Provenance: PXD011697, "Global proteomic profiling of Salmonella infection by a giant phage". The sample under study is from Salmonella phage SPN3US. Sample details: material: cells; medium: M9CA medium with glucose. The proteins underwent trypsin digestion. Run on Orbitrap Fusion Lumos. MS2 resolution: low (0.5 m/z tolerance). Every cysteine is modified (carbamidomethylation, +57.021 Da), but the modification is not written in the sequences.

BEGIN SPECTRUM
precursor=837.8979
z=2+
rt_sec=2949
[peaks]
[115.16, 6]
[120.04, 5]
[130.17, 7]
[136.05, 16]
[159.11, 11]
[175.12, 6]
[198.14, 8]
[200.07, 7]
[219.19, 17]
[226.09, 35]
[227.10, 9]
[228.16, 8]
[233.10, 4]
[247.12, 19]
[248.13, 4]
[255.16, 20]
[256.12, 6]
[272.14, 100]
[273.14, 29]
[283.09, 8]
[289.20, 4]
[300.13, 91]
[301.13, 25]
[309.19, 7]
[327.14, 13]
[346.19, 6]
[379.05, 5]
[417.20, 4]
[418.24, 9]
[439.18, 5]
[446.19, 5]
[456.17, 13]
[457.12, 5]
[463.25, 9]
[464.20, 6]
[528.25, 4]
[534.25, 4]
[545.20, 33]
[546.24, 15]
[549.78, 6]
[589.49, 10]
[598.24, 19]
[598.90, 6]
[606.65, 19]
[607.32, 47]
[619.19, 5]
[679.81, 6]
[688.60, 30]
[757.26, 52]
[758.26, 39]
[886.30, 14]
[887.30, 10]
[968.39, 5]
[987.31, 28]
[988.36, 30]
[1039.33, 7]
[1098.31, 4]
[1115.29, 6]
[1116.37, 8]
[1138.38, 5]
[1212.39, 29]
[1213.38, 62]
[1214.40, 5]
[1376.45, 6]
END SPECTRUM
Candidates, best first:
1. WLYPQTEPDQQNR, 0.99
Modified residues: none
Formula: C74H107N21O24
Monoisotopic mass: 1673.7798 Da
Explained intensity: 46%
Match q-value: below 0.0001
Protein match: Uncharacterized protein (SPN3US_0029, G5DEC2)
Location: 11-23
Identified fragments: Y immonium 136.05; y1 175.12; a2 272.14; b2-NH3 283.09; y2 289.20; b2 300.13; y6^2 379.05; y3 417.20; b3 463.25; y4-NH3 528.25; y4 545.20; y4 13C 546.24; y10^2 606.65; y11^2 688.60; y6 757.26; y7 886.30; y8 987.31; y9-NH3 1098.31; y9 1115.29; y10 1212.39